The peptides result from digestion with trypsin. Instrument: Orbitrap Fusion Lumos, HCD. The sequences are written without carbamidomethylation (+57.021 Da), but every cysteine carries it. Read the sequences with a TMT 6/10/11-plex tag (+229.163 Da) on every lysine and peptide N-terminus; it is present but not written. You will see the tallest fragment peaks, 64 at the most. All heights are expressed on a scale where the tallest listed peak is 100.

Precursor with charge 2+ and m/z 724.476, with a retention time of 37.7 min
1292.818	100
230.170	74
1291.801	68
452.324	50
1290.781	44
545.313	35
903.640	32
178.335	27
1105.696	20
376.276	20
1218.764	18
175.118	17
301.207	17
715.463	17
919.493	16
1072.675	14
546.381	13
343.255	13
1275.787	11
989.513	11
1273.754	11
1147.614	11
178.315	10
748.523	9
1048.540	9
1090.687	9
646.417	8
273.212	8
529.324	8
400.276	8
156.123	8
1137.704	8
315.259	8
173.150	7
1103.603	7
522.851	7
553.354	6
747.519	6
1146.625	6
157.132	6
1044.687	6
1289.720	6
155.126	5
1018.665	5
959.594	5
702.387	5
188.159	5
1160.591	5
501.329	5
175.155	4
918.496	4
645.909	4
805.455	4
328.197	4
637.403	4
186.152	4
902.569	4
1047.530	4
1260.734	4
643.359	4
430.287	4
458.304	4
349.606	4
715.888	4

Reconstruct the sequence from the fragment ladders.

The precursor at m/z 724.476 with charge 2+ has a neutral mass of 1446.937 Da.

y fragments, read from the C-terminus, starting with one water and one proton (19.018):
y1 376.276: +357.258 = K(+229.16)
y3 546.381: +170.105 = a gap that could be A + V, or G + L/I
y4 903.640: +357.259 = K(+229.16)
y5 1018.665: +115.025 = D
y6 1105.696: +87.031 = S
MH+ minus the last y ion: 342.25 = L/I with the terminal +229.16

b series | from N-terminus | start H+ (1.007):
b1 343.255: +342.248 = L/I with the terminal +229.16
b2 430.287: +87.032 = S
b3 545.313: +115.026 = D
b4 902.569: +357.256 = K(+229.16)
b5 959.594: +57.025 = G
b6 1072.675: +113.081 = L/I
How far from the last b ion to MH+ minus water? 357.26 = K(+229.16)

Peptide match LSDKGLK; calc. mass 1446.938 Da. Note that the steps do not separate L from I.

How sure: 0.99
What each peak is:
- 230.170: tag ion
- 315.259: a1
- 343.255: b1
- 376.276: y1
- 430.287: b2
- 452.324: y4 2+
- 501.329: y5-NH3 2+
- 545.313: b3
- 546.381: y3
- 553.354: y6 2+
- 715.463: prec-H2O 2+
- 902.569: b4
- 903.640: y4
- 959.594: b5
- 1018.665: y5
- 1044.687: a6
- 1072.675: b6
- 1105.696: y6